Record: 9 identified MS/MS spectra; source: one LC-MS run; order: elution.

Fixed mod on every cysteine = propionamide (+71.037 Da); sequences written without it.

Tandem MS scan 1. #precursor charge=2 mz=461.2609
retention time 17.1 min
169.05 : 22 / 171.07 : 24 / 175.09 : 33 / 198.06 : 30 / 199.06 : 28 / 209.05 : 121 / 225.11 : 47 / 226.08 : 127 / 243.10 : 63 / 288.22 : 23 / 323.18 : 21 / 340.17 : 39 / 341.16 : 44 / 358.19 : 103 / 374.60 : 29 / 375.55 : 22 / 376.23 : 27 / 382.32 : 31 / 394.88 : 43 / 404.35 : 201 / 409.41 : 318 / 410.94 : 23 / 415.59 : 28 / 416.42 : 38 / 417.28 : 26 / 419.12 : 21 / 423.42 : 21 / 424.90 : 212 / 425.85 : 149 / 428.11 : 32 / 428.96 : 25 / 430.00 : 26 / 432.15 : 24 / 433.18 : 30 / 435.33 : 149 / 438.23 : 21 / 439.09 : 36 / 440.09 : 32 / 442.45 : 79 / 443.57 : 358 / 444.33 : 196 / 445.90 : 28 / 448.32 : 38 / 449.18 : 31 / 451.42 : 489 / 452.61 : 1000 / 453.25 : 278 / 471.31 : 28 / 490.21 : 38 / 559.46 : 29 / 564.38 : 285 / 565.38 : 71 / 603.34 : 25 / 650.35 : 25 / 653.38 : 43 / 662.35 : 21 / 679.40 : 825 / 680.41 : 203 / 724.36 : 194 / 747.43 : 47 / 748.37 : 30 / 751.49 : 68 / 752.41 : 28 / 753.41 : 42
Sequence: NKDIYLR
Confidence: firm, 99%
Molecular formula: C41H68N12O12; Theoretical neutral mass: 920.5080 Da; Backbone bonds with an ion: 6 of 6; Order taken from the database: none
Marked peaks: 175.09 -> y1+; 288.22 -> y2+; 451.42 -> y3+; 564.38 -> y4+; 679.40 -> y5+; 404.35 -> y6++; 243.10 -> b2+; 358.19 -> b3+; 471.31 -> b4+; 747.43 -> b6+; 662.35 -> y5-NH3+; 225.11 -> b2-H2O+; 226.08 -> b2-NH3+; 341.16 -> b3-NH3+; 453.25 -> b4-H2O+; 452.61 -> precursor-H2O++; 565.38 -> y4+ isotope; 680.41 -> y5+ isotope

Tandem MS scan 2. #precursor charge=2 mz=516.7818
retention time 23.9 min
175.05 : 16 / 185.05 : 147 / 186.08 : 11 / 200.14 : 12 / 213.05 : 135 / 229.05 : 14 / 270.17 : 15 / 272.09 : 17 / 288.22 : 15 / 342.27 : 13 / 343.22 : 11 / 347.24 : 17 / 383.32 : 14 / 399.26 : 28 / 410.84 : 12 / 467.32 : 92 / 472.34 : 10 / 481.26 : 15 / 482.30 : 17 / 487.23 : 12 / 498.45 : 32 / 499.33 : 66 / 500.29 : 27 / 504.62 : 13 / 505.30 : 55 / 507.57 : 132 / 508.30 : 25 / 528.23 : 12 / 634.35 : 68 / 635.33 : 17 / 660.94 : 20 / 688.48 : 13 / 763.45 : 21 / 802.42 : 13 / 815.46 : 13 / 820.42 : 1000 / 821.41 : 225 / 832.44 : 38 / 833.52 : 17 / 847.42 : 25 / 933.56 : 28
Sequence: VIGEEGTSLK
Confidence: firm, 99%
Molecular formula: C44H77N11O17; Theoretical neutral mass: 1031.5499 Da; Backbone bonds with an ion: 5 of 9; Order taken from the database: G6-K10
Marked peaks: 505.30 -> y5+; 634.35 -> y6+; 763.45 -> y7+; 820.42 -> y8+; 933.56 -> y9+; 467.32 -> y9++; 213.05 -> b2+; 399.26 -> b4+; 185.05 -> a2+; 507.57 -> precursor-H2O++; 635.33 -> y6+ isotope; 821.41 -> y8+ isotope

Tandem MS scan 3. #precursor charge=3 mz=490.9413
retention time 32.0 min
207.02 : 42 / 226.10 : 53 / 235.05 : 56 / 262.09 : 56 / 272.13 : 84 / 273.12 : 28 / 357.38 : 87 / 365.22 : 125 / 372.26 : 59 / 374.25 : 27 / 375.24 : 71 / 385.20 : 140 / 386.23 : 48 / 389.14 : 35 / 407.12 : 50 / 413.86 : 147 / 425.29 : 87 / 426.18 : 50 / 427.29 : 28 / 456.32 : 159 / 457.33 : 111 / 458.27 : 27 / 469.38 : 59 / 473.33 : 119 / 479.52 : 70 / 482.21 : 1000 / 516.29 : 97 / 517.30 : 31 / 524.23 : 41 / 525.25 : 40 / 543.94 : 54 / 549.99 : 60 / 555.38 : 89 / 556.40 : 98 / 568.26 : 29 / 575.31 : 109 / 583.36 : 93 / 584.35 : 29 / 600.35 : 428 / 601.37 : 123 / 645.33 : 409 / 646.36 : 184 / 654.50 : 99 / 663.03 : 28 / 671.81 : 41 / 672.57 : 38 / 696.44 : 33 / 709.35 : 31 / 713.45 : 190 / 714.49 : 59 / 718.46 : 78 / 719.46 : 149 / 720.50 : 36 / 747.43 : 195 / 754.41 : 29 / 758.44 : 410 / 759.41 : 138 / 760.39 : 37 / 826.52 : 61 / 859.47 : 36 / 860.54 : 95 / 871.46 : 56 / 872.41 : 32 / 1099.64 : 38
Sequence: RLDMELINNPKK
Confidence: firm, 99%
Molecular formula: C63H111N19O19S; Theoretical neutral mass: 1469.8024 Da; Backbone bonds with an ion: 7 of 11; Order taken from the database: R1-D3, P10-K11
Marked peaks: 372.26 -> y3+; 600.35 -> y5+; 713.45 -> y6+; 357.38 -> y6++; 826.52 -> y7+; 413.86 -> y7++; 543.94 -> y9++; 385.20 -> b3+; 516.29 -> b4+; 645.33 -> b5+; 758.44 -> b6+; 871.46 -> b7+; 1099.64 -> b9+; 663.03 -> b11++; 583.36 -> y5-NH3+; 696.44 -> y6-NH3+; 386.23 -> b3+ isotope; 517.30 -> b4+ isotope; 584.35 -> y5-NH3+ isotope; 646.36 -> b5+ isotope; 714.49 -> y6+ isotope; 759.41 -> b6+ isotope; 872.41 -> b7+ isotope

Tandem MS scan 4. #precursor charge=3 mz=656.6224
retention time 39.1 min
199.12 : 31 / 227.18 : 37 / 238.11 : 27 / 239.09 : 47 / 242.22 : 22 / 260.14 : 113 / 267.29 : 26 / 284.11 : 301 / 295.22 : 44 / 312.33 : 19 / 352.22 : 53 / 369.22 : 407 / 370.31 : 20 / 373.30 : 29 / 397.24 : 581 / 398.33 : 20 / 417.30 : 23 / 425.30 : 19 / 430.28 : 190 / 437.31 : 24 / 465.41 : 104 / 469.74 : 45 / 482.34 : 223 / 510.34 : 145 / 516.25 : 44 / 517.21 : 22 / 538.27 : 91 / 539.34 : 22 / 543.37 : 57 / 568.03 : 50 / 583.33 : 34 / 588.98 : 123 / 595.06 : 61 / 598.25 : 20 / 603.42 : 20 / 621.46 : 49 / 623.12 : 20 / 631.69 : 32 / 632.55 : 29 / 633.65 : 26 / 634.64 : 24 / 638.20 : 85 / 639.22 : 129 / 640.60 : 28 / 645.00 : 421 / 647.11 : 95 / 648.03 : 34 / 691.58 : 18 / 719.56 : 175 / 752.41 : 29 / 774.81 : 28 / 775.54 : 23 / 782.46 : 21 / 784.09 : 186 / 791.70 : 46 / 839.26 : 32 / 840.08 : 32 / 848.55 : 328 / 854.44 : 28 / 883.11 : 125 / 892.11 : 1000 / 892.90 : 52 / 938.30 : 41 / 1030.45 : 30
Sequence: GQSEECEPVWVDPEHR
Confidence: firm, 99%
Molecular formula: C83H122N24O30S; Theoretical neutral mass: 1966.8479 Da; Backbone bonds with an ion: 8 of 15; Order taken from the database: G1-Q2, C6-E7, P8-V9, V11-D12, P13-R16
Marked peaks: 538.27 -> y4+; 752.41 -> y6+; 938.30 -> y7+; 568.03 -> y9++; 719.56 -> y11++; 784.09 -> y12++; 848.55 -> y13++; 892.11 -> y14++; 1030.45 -> b9+; 510.34 -> y8-H2O++; 883.11 -> y14-H2O++; 539.34 -> y4+ isotope

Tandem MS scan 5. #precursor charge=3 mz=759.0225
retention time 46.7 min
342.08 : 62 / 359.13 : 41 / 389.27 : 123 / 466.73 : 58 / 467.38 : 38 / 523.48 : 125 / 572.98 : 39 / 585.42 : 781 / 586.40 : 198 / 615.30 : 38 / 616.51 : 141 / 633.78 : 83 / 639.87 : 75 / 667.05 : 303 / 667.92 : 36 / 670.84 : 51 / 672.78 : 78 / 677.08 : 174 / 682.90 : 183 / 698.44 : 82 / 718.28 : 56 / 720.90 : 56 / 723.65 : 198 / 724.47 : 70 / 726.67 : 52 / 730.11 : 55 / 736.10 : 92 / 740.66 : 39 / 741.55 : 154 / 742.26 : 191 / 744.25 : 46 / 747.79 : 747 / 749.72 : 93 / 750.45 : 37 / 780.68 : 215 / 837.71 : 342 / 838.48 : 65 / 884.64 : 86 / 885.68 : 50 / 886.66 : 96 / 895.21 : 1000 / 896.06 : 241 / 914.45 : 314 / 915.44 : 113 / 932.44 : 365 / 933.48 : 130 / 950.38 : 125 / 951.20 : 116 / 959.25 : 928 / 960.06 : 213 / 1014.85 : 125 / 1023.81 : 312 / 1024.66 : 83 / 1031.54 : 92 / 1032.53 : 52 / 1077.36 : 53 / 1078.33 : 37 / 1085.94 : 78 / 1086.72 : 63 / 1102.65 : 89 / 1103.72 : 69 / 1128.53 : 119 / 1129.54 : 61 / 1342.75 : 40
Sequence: DNEQDNNLTSVLANTREEGR
Confidence: firm, 99%
Molecular formula: C89H147N31O39; Theoretical neutral mass: 2274.0472 Da; Backbone bonds with an ion: 12 of 19; Order taken from the database: A13-R20
Marked peaks: 932.44 -> y8+; 466.73 -> y8++; 523.48 -> y9++; 572.98 -> y10++; 616.51 -> y11++; 667.05 -> y12++; 723.65 -> y13++; 780.68 -> y14++; 837.71 -> y15++; 895.21 -> y16++; 959.25 -> y17++; 639.87 -> y17+++; 1023.81 -> y18++; 682.90 -> y18+++; 720.90 -> y19+++; 359.13 -> b3+; 914.45 -> y8-H2O+; 342.08 -> b3-NH3+; 884.64 -> b16-H2O++; 915.44 -> y8-H2O+ isotope; 933.48 -> y8+ isotope

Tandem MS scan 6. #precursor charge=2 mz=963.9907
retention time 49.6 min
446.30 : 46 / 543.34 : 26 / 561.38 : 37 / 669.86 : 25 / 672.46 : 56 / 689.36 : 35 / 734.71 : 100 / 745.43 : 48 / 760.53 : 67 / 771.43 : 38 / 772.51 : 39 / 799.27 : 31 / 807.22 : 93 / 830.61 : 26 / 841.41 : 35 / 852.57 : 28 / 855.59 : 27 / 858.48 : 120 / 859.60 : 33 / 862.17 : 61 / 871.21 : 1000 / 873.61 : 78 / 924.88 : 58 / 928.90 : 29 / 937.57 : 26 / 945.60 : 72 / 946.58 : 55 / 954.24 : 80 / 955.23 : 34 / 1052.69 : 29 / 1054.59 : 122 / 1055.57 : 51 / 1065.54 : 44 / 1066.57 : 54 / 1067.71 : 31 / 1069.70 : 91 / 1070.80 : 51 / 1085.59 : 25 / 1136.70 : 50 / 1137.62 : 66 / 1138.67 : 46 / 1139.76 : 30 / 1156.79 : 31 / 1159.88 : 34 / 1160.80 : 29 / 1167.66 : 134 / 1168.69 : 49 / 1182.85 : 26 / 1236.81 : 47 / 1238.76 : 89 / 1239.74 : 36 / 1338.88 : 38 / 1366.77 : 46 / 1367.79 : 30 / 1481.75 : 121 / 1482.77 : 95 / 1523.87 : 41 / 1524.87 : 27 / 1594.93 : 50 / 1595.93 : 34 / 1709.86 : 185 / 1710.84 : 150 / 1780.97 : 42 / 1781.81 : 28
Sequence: ADGSEERLPVLAQDLDAK
Confidence: firm, 99%
Molecular formula: C81H135N23O31; Theoretical neutral mass: 1925.9694 Da; Backbone bonds with an ion: 13 of 17; Order taken from the database: A1-D2, G3-E5, P9-V10
Marked peaks: 446.30 -> y4+; 689.36 -> y6+; 760.53 -> y7+; 873.61 -> y8+; 1069.70 -> y10+; 1182.85 -> y11+; 1338.88 -> y12+; 734.71 -> y13++; 871.21 -> y16++; 745.43 -> b7+; 858.48 -> b8+; 1054.59 -> b10+; 1167.66 -> b11+; 1238.76 -> b12+; 1366.77 -> b13+; 1481.75 -> b14+; 1594.93 -> b15+; 1709.86 -> b16+; 1780.97 -> b17+; 543.34 -> y5-H2O+; 672.46 -> y6-NH3+; 1052.69 -> y10-NH3+; 841.41 -> b8-NH3+; 937.57 -> b9-H2O+; 830.61 -> a8+; 859.60 -> b8+ isotope; 1055.57 -> b10+ isotope; 1070.80 -> y10+ isotope; 1168.69 -> b11+ isotope; 1239.74 -> b12+ isotope; 1367.79 -> b13+ isotope; 1482.77 -> b14+ isotope; 1595.93 -> b15+ isotope; 1710.84 -> b16+ isotope; 1781.81 -> b17+ isotope

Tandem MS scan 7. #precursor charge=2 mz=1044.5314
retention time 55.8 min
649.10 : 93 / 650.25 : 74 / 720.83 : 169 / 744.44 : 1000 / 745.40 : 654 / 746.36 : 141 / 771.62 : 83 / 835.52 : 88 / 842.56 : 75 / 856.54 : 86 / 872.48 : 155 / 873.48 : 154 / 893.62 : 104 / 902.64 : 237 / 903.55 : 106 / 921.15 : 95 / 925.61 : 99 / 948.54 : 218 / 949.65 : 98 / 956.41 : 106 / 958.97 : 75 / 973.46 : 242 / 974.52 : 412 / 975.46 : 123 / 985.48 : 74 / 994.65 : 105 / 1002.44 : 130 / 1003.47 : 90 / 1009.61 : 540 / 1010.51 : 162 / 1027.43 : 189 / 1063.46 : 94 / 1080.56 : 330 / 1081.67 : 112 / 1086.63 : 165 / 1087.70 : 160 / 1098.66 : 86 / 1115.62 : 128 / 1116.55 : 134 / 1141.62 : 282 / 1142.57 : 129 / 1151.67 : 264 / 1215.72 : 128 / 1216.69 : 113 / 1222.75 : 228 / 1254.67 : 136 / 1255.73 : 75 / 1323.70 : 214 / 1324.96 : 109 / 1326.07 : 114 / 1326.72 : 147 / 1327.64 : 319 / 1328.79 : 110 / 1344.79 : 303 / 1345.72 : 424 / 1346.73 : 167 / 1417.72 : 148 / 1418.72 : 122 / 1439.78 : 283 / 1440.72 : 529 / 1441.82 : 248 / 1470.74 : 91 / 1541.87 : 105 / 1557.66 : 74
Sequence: TAIFDTPQGAITQPLETER
Confidence: good, 90%
Molecular formula: C91H146N24O32; Theoretical neutral mass: 2087.0535 Da; Backbone bonds with an ion: 6 of 18; Order taken from the database: T1-A2, I3-T6, P7-A10, P14-R19
Marked peaks: 744.44 -> y6+; 872.48 -> y7+; 973.46 -> y8+; 1086.63 -> y9+; 1439.78 -> y13+; 958.97 -> y17++; 1002.44 -> b10+; 1115.62 -> b11+; 1344.79 -> b13+; 856.54 -> b8-H2O+; 985.48 -> b10-NH3+; 1098.66 -> b11-NH3+; 1326.72 -> b13-H2O+; 1003.47 -> b10+ isotope

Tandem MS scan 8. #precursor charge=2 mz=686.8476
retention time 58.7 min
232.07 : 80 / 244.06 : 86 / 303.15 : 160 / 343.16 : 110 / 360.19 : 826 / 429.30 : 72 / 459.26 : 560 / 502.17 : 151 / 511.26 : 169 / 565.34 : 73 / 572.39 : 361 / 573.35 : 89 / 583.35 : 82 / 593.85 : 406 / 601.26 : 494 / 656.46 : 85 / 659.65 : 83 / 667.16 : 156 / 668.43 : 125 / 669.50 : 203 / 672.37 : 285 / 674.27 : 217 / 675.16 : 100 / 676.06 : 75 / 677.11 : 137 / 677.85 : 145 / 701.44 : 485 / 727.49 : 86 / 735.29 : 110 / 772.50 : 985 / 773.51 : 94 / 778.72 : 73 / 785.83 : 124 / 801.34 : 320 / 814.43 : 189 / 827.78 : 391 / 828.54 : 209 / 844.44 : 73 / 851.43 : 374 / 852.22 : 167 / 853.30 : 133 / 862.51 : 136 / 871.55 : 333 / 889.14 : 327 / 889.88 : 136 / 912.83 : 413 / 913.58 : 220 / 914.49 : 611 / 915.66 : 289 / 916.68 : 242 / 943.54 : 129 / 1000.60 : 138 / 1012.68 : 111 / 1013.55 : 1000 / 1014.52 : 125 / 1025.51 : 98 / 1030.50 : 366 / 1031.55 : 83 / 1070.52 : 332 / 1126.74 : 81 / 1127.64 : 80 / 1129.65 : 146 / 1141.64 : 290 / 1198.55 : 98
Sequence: GEWEVAEIVGAGR
Confidence: firm, 99%
Molecular formula: C60H93N17O20; Theoretical neutral mass: 1371.6783 Da; Backbone bonds with an ion: 11 of 12; Order taken from the database: G1-E2
Marked peaks: 232.07 -> y2+; 303.15 -> y3+; 360.19 -> y4+; 459.26 -> y5+; 572.39 -> y6+; 701.44 -> y7+; 772.50 -> y8+; 871.55 -> y9+; 1000.60 -> y10+; 593.85 -> y11++; 502.17 -> b4+; 601.26 -> b5+; 672.37 -> b6+; 801.34 -> b7+; 914.49 -> b8+; 1013.55 -> b9+; 1070.52 -> b10+; 1141.64 -> b11+; 1198.55 -> b12+; 343.16 -> y4-NH3+; 583.35 -> b5-H2O+; 677.85 -> precursor-H2O++; 773.51 -> y8+ isotope; 915.66 -> b8+ isotope; 1014.52 -> b9+ isotope

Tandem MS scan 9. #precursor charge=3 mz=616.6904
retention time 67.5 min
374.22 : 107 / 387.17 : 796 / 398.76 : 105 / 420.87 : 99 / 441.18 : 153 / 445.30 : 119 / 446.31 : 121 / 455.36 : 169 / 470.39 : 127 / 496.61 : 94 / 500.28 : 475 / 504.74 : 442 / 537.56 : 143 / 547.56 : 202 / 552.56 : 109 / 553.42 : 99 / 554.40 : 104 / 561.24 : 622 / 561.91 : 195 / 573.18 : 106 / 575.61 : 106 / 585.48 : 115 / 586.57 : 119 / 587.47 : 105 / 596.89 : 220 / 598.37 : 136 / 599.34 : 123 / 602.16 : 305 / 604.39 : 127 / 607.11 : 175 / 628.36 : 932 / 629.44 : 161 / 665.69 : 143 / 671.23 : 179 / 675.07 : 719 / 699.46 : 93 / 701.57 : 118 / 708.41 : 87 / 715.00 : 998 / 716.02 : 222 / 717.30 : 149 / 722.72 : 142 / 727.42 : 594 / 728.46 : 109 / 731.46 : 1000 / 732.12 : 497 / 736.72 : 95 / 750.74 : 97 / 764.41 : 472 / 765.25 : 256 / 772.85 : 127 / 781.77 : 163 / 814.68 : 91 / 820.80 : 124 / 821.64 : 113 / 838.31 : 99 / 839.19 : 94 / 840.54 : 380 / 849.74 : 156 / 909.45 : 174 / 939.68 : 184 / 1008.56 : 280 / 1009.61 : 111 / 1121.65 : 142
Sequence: EKVDINPLVLVQLPDR
Confidence: firm, 99%
Molecular formula: C83H142N22O25; Theoretical neutral mass: 1847.0516 Da; Backbone bonds with an ion: 8 of 15; Order taken from the database: E1-N6, P14-R16
Marked peaks: 387.17 -> y3+; 500.28 -> y4+; 628.36 -> y5+; 727.42 -> y6+; 840.54 -> y7+; 420.87 -> y7++; 470.39 -> y8++; 575.61 -> y10++; 699.46 -> b6+; 398.76 -> b7++; 909.45 -> b8+; 455.36 -> b8++; 1008.56 -> b9+; 504.74 -> b9++; 1121.65 -> b10+; 561.24 -> b10++; 675.07 -> b12++; 731.46 -> b13++; 629.44 -> y5+ isotope; 728.46 -> y6+ isotope; 1009.61 -> b9+ isotope

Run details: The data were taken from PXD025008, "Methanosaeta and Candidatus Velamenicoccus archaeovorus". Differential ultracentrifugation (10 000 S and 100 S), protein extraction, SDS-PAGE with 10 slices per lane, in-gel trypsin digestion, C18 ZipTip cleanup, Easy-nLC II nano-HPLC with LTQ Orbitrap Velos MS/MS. Sample details: run type: fraction series; organism: Methanosaeta and Candidatus Velamenicoccus archaeovorus (enrichment culture); material: cells; medium: methanogenic medium with limonene as carbon source; extract: 10 000 S pellet (10kS cells); fraction: gel slice 04. Protease for the digest: trypsin. Instrument: LTQ Orbitrap Velos; fragmentation: CID. Low-resolution MS/MS; allow 0.5 m/z on fragment masses.